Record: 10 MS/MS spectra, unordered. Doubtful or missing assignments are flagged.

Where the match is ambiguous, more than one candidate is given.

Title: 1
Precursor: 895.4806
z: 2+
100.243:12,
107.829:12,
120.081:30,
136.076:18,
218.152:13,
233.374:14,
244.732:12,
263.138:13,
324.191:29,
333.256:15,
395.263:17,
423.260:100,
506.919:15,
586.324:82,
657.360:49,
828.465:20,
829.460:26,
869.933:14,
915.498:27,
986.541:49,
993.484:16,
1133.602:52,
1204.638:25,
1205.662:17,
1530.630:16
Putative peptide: (-17.03)-QLVVYAFASGLQQVQR (90%)
Modified residues: cyclisation to pyroglutamate on the N-terminus | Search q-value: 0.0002 | Precursor neutral mass: 1788.947 Da
What each peak is: 828.465 (y7), 915.498 (y8), 986.541 (y9), 1133.602 (y10), 1204.638 (y11), 324.191 (b3), 423.260 (b4), 586.324 (b5), 657.360 (b6), 395.263 (a4), 263.138 (internal VY), 120.081 (F immonium), 136.076 (Y immonium)

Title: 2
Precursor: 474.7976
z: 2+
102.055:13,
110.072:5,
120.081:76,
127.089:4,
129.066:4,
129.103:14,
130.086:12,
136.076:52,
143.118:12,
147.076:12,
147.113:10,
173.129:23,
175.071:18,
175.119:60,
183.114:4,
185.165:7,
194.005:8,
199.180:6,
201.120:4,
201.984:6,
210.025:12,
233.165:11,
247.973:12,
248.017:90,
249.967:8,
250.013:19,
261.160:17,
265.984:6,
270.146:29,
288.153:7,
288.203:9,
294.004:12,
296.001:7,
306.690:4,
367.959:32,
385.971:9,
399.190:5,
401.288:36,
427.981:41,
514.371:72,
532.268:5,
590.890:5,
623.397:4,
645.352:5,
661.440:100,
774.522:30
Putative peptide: SSLFLILR (99%)
Modified residues: none | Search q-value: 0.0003 | Precursor neutral mass: 947.581 Da
What each peak is: 175.119 (y1), 288.203 (y2), 401.288 (y3), 514.371 (y4), 661.440 (y5), 774.522 (y6), 175.071 (b2), 288.153 (b3), 270.146 (b3-18), 147.076 (a2), 233.165 (internal LF-28), 261.160 (internal LF), 120.081 (F immonium)

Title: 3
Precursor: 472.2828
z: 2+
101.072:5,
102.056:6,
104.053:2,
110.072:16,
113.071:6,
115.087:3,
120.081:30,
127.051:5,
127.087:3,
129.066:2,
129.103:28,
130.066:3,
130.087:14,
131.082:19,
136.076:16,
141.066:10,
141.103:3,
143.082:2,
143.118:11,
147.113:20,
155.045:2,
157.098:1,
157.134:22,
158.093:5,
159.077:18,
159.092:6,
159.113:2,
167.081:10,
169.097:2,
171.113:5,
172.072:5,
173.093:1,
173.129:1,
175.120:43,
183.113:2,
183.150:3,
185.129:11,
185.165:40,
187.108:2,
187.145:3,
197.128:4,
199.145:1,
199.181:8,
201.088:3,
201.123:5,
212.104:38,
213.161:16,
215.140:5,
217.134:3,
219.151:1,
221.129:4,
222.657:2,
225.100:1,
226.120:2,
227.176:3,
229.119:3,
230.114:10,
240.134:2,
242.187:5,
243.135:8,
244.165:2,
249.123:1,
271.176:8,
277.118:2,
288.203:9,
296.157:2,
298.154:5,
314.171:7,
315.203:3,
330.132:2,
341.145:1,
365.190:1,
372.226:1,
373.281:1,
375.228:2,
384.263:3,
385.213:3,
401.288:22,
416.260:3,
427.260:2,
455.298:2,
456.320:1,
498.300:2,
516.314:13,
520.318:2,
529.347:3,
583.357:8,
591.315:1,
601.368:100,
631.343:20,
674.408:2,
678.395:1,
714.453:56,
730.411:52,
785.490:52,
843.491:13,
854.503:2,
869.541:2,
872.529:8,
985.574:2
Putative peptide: ASALEALIR (99%)
Modified residues: none | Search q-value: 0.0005 | Precursor neutral mass: 942.551 Da
What each peak is: 175.120 (y1), 288.203 (y2), 401.288 (y3), 601.368 (y5), 714.453 (y6), 785.490 (y7), 872.529 (y8), 159.077 (b2), 230.114 (b3), 158.093 (y1-17), 271.176 (y2-17), 384.263 (y3-17), 455.298 (y4-17), 583.357 (y5-18), 854.503 (y8-18), 141.066 (b2-18), 212.104 (b3-18), 131.082 (a2), 157.134 (internal AL-28), 173.093 (internal EA-28), 185.129 (internal AL), 199.181 (internal LI-28), 201.088 (internal EA), 215.140 (internal LE-28), 227.176 (internal LI), 243.135 (internal LE), 314.171 (internal ALE), 427.260 (internal LEAL), 102.056 (E immonium)

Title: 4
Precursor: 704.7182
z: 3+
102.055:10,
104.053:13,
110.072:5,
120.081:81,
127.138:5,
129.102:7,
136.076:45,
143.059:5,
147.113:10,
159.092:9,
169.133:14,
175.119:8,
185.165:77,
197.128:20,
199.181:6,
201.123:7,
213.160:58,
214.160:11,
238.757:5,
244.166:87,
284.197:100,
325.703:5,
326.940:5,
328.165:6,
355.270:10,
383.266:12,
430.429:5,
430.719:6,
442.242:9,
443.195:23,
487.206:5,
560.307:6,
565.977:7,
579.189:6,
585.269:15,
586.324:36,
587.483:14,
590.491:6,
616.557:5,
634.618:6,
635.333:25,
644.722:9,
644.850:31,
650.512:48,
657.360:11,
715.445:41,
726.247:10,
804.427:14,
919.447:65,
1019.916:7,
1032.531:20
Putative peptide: VLAVPVMDAALIDFALNDPK (99%)
Modified residues: none | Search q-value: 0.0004 | Precursor neutral mass: 2111.133 Da
What each peak is: 147.113 (y1), 244.166 (y2), 586.324 (y5), 657.360 (y6), 804.427 (y7), 919.447 (y8), 1032.531 (y9), 213.160 (b2), 284.197 (b3), 383.266 (b4), 129.102 (y1-18), 185.165 (a2), 355.270 (a4), 169.133 (internal VP-28), 197.128 (internal VP), 443.195 (internal PVMD), 585.269 (internal PVMDAA), 104.053 (M immonium), 120.081 (F immonium)

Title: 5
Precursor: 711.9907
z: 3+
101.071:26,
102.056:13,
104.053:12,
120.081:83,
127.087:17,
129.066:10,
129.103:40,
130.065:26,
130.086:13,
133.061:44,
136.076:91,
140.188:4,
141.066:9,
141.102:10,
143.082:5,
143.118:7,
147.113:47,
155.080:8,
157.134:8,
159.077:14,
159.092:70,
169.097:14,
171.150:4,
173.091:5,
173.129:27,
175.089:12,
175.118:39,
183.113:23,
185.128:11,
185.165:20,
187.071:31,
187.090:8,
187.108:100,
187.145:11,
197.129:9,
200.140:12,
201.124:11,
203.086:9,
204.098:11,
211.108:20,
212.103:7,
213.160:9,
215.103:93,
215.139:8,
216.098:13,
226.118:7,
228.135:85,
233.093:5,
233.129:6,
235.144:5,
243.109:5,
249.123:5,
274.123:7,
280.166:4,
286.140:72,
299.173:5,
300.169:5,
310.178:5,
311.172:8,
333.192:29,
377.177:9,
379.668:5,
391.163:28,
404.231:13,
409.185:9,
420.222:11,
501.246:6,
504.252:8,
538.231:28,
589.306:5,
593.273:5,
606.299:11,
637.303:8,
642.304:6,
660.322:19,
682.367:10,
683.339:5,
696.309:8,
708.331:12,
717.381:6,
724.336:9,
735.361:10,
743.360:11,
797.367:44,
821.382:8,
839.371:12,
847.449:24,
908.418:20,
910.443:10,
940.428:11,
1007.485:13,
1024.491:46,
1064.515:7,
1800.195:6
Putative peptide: DVAMAALTNQFTM(+15.99)SVESM(+15.99)R (80%); or DVAM(+15.99)AALTNQFTMSVESM(+15.99)R (10%)
Precursor neutral mass: 2132.950 Da
What each peak is for the leading candidate: 175.118 (y1), 409.185 (y3), 538.231 (y4), 637.303 (y5), 724.336 (y6), 215.103 (b2), 286.140 (b3), 908.418 (y8-64), 187.108 (a2), 274.123 (internal AMA), 101.071 (Q immonium), 102.056 (E immonium), 104.053 (M immonium), 120.081 (F immonium)

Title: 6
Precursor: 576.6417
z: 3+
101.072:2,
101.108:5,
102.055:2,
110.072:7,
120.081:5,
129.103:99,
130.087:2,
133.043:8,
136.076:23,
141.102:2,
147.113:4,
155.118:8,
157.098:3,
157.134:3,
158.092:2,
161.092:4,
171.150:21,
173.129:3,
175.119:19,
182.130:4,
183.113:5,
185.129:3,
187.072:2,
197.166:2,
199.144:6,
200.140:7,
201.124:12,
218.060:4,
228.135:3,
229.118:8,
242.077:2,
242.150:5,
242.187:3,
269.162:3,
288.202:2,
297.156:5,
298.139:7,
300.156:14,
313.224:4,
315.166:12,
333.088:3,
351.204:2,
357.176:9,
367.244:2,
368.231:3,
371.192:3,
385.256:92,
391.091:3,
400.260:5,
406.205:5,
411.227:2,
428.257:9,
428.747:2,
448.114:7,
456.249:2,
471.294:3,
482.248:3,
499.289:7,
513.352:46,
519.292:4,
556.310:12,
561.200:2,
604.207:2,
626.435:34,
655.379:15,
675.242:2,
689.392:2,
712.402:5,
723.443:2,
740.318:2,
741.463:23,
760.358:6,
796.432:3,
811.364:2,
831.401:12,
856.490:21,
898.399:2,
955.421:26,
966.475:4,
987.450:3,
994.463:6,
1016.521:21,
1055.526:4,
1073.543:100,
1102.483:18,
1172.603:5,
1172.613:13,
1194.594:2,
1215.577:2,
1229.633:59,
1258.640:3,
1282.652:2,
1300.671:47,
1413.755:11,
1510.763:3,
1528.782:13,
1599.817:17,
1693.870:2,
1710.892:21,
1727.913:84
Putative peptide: KADLAGVGC(+57.02)DDIKPLR (99%)
Modified residues: carbamidomethylation on C9 | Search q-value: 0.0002 | Precursor neutral mass: 1726.903 Da
What each peak is: 175.119 (y1), 288.202 (y2), 385.256 (y3), 513.352 (y4), 626.435 (y5), 741.463 (y6), 856.490 (y7), 428.747 (y7(2+)), 1016.521 (y8), 1073.543 (y9), 1172.613 (y10), 1229.633 (y11), 1300.671 (y12), 1413.755 (y13), 1528.782 (y14), 1599.817 (y15), 200.140 (b2), 315.166 (b3), 499.289 (b5), 556.310 (b6), 655.379 (b7), 712.402 (b8), 987.450 (b10), 1102.483 (b11), 1215.577 (b12), 158.092 (y1-17), 367.244 (y3-18), 368.231 (y3-17), 1055.526 (y9-18), 1282.652 (y12-18), 1510.763 (y14-18), 182.130 (b2-18), 183.113 (b2-17), 297.156 (b3-18), 298.139 (b3-17), 411.227 (b4-17), 101.108 (a1), 471.294 (a5), 1727.913 (prec), 129.103 (internal GV-28), 157.098 (internal GV), 157.134 (internal LA-28), 185.129 (internal LA), 187.072 (internal AD), 201.124 (internal DL-28), 218.060 (internal GC(+57.02)), 228.135 (internal AGV), 229.118 (internal DL), 242.150 (internal LAG), 242.187 (internal IK), 300.156 (internal ADL), 333.088 (internal GC(+57.02)D), 357.176 (internal DLAG), 371.192 (internal ADLA), 391.091 (internal C(+57.02)DD), 448.114 (internal GC(+57.02)DD), 133.043 (C(cam) immonium)

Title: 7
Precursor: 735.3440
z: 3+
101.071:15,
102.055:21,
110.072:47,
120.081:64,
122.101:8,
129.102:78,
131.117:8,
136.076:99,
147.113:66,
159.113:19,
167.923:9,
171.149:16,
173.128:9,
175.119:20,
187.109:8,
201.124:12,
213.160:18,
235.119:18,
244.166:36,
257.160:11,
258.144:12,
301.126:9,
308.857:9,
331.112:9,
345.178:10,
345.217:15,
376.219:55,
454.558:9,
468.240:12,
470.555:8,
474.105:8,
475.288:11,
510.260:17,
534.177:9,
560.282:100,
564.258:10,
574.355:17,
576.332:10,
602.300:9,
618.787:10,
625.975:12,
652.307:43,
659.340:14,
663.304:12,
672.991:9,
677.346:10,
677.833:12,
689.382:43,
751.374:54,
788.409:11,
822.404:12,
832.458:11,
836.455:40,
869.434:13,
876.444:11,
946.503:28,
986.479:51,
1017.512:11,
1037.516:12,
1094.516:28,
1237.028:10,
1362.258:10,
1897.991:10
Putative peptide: VVDHSNVEDGDNSFDVVTQK (90%)
Modified residues: none | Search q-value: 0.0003 | Precursor neutral mass: 2203.010 Da
What each peak is: 147.113 (y1), 376.219 (y3), 475.288 (y4), 574.355 (y5), 689.382 (y6), 836.455 (y7), 1037.516 (y9), 652.307 (b6), 751.374 (b7), 129.102 (y1-18), 257.160 (y2-18), 258.144 (y2-17), 510.260 (y9-18(2+)), 171.149 (a2), 101.071 (Q immonium), 102.055 (E immonium), 110.072 (H immonium), 120.081 (F immonium)

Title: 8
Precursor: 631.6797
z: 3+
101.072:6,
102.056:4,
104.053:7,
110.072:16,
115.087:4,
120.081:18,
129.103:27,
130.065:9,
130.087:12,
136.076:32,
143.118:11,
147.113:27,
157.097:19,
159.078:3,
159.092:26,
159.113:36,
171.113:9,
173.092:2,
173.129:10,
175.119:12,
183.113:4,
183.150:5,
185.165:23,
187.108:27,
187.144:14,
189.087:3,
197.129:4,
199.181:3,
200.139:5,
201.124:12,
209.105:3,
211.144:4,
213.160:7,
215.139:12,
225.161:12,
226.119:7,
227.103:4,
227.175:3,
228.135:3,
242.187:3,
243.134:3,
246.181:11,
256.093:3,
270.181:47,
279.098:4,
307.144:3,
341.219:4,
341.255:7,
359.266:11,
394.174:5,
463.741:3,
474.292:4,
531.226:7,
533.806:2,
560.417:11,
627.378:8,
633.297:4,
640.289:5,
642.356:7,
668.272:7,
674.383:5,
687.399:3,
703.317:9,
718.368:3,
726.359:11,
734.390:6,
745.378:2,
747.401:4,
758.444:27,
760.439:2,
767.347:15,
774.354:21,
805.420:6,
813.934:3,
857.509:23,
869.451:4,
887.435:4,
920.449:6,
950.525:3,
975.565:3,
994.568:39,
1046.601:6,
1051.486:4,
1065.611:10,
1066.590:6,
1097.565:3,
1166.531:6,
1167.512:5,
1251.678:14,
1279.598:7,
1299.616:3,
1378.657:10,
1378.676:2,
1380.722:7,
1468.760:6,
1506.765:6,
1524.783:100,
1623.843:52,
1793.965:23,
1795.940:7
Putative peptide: VGLVGSEWAHVANVDLVK (99%)
Modified residues: none | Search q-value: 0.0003 | Precursor neutral mass: 1892.017 Da
What each peak is: 147.113 (y1), 246.181 (y2), 359.266 (y3), 474.292 (y4), 687.399 (y6), 758.444 (y7), 857.509 (y8), 994.568 (y9), 1065.611 (y10), 1251.678 (y11), 1380.722 (y12), 734.390 (y13(2+)), 1524.783 (y14), 1623.843 (y15), 1793.965 (y17), 157.097 (b2), 270.181 (b3), 642.356 (b7), 130.087 (y1-17), 341.255 (y3-18), 1506.765 (y14-18), 129.103 (a2), 242.187 (a3), 143.118 (internal GL-28), 171.113 (internal GL), 185.165 (internal LV-28), 209.105 (internal AH), 213.160 (internal LV), 102.056 (E immonium), 110.072 (H immonium), 159.092 (W immonium)

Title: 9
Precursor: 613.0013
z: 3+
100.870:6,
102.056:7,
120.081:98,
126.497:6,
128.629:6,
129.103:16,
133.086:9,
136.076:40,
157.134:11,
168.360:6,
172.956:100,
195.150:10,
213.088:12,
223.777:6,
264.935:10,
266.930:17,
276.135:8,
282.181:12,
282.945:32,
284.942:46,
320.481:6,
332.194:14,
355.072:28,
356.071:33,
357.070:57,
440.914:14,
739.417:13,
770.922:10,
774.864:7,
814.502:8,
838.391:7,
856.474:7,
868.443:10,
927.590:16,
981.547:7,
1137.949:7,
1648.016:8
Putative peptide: LAAFQPDIIEFFLANK (90%)
Modified residues: none | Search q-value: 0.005 | Precursor neutral mass: 1835.982 Da
What each peak is: 332.194 (y3), 739.417 (y6), 868.443 (y7), 981.547 (y8), 129.103 (y1-18), 157.134 (a2), 102.056 (E immonium), 120.081 (F immonium)

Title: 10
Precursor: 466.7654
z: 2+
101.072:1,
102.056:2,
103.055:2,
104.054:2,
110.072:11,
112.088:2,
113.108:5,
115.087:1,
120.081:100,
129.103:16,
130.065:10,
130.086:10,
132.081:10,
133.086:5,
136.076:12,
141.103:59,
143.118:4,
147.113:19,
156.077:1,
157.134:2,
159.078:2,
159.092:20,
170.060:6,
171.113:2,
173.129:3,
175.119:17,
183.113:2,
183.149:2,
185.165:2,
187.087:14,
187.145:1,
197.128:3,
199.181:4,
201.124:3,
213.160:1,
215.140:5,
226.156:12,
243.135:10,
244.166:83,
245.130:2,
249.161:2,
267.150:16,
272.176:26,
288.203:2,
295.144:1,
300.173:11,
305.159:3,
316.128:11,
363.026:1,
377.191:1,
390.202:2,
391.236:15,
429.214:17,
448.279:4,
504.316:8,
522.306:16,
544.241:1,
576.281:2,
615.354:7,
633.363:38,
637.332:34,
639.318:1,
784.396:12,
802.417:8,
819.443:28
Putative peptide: LWELFPK (99%)
Modified residues: none | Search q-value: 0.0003 | Precursor neutral mass: 931.516 Da
What each peak is: 147.113 (y1), 244.166 (y2), 391.236 (y3), 504.316 (y4), 633.363 (y5), 819.443 (y6), 300.173 (b2), 429.214 (b3), 129.103 (y1-18), 130.086 (y1-17), 226.156 (y2-18), 615.354 (y5-18), 802.417 (y6-17), 272.176 (a2), 215.140 (internal EL-28), 243.135 (internal EL), 245.130 (internal FP), 316.128 (internal WE), 390.202 (internal ELF), 576.281 (internal WELF), 102.056 (E immonium), 120.081 (F immonium), 159.092 (W immonium)

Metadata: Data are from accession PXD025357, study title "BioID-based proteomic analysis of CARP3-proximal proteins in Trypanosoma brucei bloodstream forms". The sample was prepared from Trypanosoma brucei. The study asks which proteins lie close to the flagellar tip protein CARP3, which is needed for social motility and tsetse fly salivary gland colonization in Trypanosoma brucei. Proteins were digested with trypsin. The experiment used Q Exactive as its mass spectrometer. These are deconvoluted peaks, so an ion of higher charge, the precursor included, can appear at its 1+ m/z.